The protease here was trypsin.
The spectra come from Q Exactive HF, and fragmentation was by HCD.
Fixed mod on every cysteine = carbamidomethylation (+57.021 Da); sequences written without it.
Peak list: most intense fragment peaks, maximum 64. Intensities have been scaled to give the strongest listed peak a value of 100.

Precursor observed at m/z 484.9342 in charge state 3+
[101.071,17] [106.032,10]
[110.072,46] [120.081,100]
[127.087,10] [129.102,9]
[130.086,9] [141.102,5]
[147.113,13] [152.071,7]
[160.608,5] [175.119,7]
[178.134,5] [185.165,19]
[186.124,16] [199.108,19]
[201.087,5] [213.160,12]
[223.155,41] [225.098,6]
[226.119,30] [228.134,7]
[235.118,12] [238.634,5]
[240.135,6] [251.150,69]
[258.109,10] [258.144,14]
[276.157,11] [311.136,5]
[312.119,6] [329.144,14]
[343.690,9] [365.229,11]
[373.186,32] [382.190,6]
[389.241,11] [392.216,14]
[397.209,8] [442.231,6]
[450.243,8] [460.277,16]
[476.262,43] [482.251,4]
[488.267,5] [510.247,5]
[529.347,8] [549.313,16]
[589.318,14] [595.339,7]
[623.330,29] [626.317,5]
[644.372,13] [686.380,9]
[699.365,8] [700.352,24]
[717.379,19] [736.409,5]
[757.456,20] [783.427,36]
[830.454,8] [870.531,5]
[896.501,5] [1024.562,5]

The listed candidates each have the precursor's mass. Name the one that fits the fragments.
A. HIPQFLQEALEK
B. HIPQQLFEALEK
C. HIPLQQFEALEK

Candidate A: HIPQFLQEALEK.

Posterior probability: 99%
Matched peaks: {"101.07": "immonium Q", "110.07": "immonium H", "120.08": "immonium F", "129.10": "y1-H2O", "130.09": "y1-NH3", "147.11": "y1", "201.09": "internal EA", "223.16": "a2", "226.12": "internal PQ", "238.63": "b4²⁺", "251.15": "b2", "258.11": "internal QE", "258.14": "y2-H2O", "276.16": "y2", "311.14": "internal QEA-H2O", "329.14": "internal QEA", "373.19": "internal PQF", "389.24": "y3", "442.23": "internal LQEA", "460.28": "y4", "476.26": "b4", "589.32": "y5", "595.34": "a5", "623.33": "b5", "699.37": "y6-H2O", "700.35": "y6-NH3", "717.38": "y6", "736.41": "b6", "830.45": "y7"}